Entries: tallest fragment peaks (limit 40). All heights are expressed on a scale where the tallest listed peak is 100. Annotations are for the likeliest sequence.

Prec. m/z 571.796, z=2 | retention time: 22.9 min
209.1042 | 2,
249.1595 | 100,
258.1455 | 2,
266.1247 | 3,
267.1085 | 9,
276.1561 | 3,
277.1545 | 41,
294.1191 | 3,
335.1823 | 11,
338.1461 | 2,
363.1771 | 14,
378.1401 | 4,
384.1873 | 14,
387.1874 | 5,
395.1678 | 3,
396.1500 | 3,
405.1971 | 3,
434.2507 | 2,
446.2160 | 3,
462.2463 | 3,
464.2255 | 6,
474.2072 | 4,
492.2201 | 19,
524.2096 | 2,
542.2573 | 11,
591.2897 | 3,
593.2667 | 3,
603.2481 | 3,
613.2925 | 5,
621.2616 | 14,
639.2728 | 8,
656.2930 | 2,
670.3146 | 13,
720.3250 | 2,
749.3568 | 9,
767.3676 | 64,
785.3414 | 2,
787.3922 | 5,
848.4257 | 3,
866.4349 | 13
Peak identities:
| m/z | ion |
|---|---|
| 276.1561 | y2 |
| 405.1971 | y3 |
| 542.2573 | y4 |
| 613.2925 | y5 |
| 670.3146 | y6 |
| 767.3676 | y7 |
| 384.1873 | y7(2+) |
| 866.4349 | y8 |
| 277.1545 | b2 |
| 258.1455 | y2-H2O |
| 387.1874 | y3-H2O |
| 749.3568 | y7-H2O |
| 848.4257 | y8-H2O |
| 249.1595 | a2 |
| 209.1042 | AH internal |
| 266.1247 | GAH internal |
| 267.1085 | HE internal |
| 338.1461 | AHE internal |
| 363.1771 | PGAH internal |
| 378.1401 | HEE-H2O internal |
| 395.1678 | GAHE internal |
| 396.1500 | HEE internal |
| 492.2201 | PGAHE internal |
| 621.2616 | PGAHEE internal |
Interpretation: YIVPGAHEEK
Conf.: 99%
Next best: n/a
PTMs: none
Calculated mass: 1141.5768 Da
Bond coverage: 7 of 9
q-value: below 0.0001
From protein: Enkurin domain-containing protein (LMXM_20_0270, E9AUG8)
Protein's organism: Leishmania mexicana
Order not shown by the fragments: Y1-I2, E9-K10

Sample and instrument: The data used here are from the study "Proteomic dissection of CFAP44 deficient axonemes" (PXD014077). The biological material was derived from Leishmania mexicana MHOM/GT/2001/U1103. Recorded for this sample: strain: MHOM/GT/2001/U1103 Cas9 T7; material: flagellar skeletons (axonemes) of promastigotes; genotype: parental (Cas9 T7); extract: detergent- and salt-insoluble flagellar skeleton fraction. Proteins were cut into peptides with trypsin. Setup: Q Exactive, HCD.